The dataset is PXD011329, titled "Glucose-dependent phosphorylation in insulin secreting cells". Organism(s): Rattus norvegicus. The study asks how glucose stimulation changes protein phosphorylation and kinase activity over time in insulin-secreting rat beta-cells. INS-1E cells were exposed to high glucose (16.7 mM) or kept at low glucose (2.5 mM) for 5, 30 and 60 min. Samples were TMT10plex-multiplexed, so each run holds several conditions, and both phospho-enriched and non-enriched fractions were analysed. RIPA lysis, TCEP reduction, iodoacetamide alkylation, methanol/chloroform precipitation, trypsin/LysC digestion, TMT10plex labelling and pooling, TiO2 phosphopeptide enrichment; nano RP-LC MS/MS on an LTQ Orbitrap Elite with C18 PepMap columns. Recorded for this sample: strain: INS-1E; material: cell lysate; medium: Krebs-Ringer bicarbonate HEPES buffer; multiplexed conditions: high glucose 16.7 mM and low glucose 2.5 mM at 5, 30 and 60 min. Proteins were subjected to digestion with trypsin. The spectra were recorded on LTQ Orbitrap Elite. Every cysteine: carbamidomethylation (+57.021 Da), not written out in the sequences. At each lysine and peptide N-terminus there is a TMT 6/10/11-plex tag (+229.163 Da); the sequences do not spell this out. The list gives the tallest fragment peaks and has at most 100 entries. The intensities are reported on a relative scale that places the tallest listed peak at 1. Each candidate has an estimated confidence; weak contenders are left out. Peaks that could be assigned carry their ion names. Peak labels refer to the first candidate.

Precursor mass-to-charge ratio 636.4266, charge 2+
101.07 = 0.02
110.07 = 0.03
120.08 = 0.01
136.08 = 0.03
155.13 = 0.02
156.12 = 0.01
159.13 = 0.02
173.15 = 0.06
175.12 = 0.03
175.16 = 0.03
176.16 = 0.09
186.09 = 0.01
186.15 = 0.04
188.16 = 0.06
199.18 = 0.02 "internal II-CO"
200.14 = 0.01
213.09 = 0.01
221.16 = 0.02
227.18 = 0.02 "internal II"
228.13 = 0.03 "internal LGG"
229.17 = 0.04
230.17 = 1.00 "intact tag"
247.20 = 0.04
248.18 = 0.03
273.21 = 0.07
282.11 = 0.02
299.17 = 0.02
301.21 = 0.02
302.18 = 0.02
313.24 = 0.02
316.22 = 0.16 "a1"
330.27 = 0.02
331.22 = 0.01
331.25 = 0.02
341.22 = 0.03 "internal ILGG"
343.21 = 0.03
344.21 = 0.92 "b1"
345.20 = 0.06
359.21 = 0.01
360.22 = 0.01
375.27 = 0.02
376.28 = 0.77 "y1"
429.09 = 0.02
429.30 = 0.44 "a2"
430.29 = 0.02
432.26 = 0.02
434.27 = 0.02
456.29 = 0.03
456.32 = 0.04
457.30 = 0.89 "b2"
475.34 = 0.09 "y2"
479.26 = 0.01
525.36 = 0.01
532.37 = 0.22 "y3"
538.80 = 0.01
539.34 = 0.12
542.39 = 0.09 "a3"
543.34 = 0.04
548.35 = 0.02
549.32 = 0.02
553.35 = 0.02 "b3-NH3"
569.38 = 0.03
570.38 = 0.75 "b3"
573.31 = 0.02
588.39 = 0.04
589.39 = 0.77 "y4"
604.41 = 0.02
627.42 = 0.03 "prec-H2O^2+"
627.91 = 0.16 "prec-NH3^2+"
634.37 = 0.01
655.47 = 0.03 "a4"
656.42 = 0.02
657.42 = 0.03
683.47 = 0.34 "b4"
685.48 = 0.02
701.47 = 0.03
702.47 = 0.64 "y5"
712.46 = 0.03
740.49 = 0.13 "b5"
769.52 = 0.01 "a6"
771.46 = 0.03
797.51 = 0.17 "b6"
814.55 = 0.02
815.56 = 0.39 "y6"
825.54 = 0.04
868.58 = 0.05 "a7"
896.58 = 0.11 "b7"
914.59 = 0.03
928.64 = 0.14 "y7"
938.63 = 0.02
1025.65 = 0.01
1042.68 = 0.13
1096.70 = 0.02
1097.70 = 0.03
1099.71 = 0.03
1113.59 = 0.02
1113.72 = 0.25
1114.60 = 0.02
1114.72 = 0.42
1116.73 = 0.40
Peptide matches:
* NIILGGVK, probability 99%
Theoretical neutral mass: 1270.8379 Da
Share of listed intensity explained: 73%
Cleavages seen: 7 of 7
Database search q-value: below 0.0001
Observed mass: 1270.839 Da
Order not shown by the fragments: none